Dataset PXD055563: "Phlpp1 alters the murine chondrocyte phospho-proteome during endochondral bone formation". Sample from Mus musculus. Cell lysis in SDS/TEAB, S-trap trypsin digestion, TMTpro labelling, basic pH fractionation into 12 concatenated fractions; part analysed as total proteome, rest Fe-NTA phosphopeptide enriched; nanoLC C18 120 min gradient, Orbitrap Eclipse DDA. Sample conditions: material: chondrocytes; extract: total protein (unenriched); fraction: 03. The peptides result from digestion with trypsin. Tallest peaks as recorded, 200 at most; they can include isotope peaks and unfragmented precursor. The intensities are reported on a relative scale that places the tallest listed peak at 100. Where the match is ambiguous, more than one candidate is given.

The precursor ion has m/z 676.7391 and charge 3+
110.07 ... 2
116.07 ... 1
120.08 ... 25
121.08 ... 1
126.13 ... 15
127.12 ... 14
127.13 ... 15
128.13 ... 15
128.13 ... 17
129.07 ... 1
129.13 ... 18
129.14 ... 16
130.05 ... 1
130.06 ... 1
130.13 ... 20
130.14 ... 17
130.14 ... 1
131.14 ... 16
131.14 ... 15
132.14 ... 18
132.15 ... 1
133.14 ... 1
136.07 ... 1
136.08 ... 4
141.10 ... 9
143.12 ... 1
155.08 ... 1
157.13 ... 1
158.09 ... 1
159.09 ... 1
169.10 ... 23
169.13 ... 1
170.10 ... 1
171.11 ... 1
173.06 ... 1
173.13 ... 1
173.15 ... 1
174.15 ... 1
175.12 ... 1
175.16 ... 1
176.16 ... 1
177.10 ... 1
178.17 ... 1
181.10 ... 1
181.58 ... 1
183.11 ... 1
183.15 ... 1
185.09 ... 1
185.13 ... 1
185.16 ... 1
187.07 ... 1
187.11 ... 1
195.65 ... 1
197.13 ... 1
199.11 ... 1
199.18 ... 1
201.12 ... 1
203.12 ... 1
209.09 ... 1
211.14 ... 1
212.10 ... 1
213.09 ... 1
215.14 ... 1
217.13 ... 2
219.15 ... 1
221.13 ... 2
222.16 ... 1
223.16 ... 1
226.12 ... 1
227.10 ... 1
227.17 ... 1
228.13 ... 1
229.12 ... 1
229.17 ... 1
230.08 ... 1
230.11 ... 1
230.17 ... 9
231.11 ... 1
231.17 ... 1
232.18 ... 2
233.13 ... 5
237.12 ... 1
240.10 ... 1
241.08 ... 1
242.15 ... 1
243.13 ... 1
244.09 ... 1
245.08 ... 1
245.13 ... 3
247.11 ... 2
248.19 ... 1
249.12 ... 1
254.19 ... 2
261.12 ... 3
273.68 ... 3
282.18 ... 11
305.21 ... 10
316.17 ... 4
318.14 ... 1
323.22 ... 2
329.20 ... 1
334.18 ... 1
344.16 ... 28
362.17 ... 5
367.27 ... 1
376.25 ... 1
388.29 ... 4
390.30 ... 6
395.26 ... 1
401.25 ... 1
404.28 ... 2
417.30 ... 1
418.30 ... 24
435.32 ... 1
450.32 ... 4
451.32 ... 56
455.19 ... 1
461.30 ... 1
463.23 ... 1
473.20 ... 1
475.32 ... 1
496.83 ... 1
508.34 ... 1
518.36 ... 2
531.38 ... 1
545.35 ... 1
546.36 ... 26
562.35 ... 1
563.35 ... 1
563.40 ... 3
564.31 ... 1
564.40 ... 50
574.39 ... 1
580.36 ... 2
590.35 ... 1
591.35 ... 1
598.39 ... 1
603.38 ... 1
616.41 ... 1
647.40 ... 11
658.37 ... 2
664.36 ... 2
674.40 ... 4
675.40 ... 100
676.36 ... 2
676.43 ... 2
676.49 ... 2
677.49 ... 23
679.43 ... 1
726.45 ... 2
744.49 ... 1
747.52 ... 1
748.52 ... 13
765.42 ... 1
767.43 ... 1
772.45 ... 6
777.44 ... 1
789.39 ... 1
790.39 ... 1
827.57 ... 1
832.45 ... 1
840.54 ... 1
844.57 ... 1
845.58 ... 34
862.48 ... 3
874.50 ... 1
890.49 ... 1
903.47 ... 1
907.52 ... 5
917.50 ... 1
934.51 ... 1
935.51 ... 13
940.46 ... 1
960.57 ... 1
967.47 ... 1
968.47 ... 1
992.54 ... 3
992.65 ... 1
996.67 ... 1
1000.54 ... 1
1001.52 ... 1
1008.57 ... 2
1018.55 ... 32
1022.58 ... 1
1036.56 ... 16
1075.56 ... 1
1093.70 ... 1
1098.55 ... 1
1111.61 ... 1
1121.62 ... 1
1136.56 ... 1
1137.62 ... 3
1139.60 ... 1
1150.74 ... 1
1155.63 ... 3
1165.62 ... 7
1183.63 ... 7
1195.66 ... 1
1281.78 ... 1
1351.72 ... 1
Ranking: {"[TMTpro]-IQEPYTFPAILK[TMTpro]": "99%"}
Modifications: a TMTpro tag on the N-terminus and a TMTpro tag on K12 | Calculated monoisotopic mass: 2027.1952 Da | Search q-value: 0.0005 | Source protein: N-acetylglucosamine-6-sulfatase (Gns, Q8BFR4) | Residues: 118-129 | Neutral mass: 2027.195 Da
Ion assignments:
y1 +K[TMTpro]: 451.32
y2 +L: 564.40
y4 +AI: 748.52
y5 +P: 845.58
y6 +F: 992.65
y6++: 496.83
y7 +T: 1093.70
b1 +[TMTpro]-I: 418.30
b2 +Q: 546.36
b4 +EP: 772.45
b5 +Y: 935.51
b6 +T: 1036.56
b7 +F: 1183.63
b9 +PA: 1351.72
b3-NH3: 658.37
b5-H2O: 917.50
b6-H2O: 1018.55
b7-H2O: 1165.62
a1: 390.30
a2: 518.36
a3: 647.40
a5: 907.52
a6: 1008.57
a7: 1155.63
internal PA-CO: 141.10
internal AI-CO: 157.13
internal PA: 169.10
internal AI: 185.13
internal EP-CO: 199.11
internal IL-CO: 199.18
internal EP-H2O: 209.09
internal FP-CO: 217.13
internal TF-CO: 221.13
internal EP: 227.10
internal IL: 227.17
internal TF-H2O: 231.11
internal PY-CO: 233.13
internal FP: 245.13
internal TF: 249.12
internal PY: 261.12
internal PAI: 282.18
internal FPA: 316.17
internal PYT-H2O: 344.16
internal PYT: 362.17
internal PAIL: 395.26
imm F: 120.08
imm Y: 136.08
cleaved tag: 305.21
reporter ion: 126.13
reporter ion: 127.12
reporter ion: 127.13
reporter ion: 128.13
reporter ion: 128.13
reporter ion: 129.13
reporter ion: 129.14
reporter ion: 130.13
reporter ion: 130.14
reporter ion: 130.14
reporter ion: 131.14
reporter ion: 131.14
reporter ion: 132.14
reporter ion: 132.15
reporter ion: 133.14
imm F 13C: 121.08
internal PA 13C: 170.10